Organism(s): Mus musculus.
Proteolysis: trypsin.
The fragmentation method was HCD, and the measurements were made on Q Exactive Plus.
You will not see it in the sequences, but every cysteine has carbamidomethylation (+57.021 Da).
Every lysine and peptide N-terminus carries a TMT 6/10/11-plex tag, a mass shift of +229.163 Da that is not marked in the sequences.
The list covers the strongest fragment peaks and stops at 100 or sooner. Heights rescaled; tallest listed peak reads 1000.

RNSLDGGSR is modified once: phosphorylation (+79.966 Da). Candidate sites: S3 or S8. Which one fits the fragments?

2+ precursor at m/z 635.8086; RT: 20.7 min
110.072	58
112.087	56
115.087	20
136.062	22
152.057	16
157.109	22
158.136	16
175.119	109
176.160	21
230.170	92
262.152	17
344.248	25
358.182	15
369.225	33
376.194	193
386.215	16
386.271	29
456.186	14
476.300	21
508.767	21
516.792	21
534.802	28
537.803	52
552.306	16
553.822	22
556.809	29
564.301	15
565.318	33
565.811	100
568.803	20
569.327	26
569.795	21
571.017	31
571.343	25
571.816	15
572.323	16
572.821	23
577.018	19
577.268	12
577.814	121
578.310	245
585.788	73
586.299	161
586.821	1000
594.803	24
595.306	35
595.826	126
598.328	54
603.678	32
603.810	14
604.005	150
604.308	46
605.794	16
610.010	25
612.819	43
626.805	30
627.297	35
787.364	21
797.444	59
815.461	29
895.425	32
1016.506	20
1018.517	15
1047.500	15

Assigned site S3: RNS[Phospho]LDGGSR. It is S3, and not S8, that fits y_4 at 376.194, y_6 at 604.308 and b_5 at 895.425.

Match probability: 99%
Peak identities: {"586.821": "p-H3PO4++", "376.194": "y_4", "586.299": "y_6-H2O", "175.119": "y_1", "230.170": "whole tag", "797.444": "b_5-H3PO4", "112.087": "Imm-R-NH3", "604.308": "y_6", "627.297": "p-NH3++", "895.425": "b_5", "626.805": "p-H2O++", "386.271": "b_1", "157.109": "y_1-H2O", "787.364": "y_8-H3PO4", "262.152": "y_2", "358.182": "y_4-H2O"}